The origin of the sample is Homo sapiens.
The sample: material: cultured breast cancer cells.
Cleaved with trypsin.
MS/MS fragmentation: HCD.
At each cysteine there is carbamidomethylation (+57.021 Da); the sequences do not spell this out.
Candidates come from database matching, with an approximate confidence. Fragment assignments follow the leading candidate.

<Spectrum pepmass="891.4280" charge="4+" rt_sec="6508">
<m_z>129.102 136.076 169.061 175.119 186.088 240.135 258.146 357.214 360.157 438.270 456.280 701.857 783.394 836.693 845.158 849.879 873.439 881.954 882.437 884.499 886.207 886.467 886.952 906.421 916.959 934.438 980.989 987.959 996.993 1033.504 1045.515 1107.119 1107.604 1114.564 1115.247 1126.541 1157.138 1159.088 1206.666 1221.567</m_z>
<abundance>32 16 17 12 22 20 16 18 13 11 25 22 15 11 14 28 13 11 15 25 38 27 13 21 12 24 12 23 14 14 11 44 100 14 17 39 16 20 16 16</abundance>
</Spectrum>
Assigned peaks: imm Y 136.076, b2-NH3+ 169.061, y1+ 175.119, b2+ 186.088, PFD internal 360.157, y16++ 849.879, y17++ 906.421, y8+ 934.438, y18++ 987.959, y9+ 1033.504, y11+ 1221.567
Candidate: GQPFDVGPRYTQLQYIGEGAYGMVSSAYDHVR as its M+1 isotope
Estimated probability: 0.90
Other possibilities: none
Modified residues: none
Molecular formula: C159H233N43O49S
Calculated monoisotopic mass: 3560.6783 Da
Share of listed intensity explained: 24%
From protein: Mitogen-activated protein kinase 3 (MAPK3, P27361)
Taxon: Homo sapiens
Order not shown by the fragments: G1-Q2, P3-Q14, G17-Y21, G22-M23, S25-V31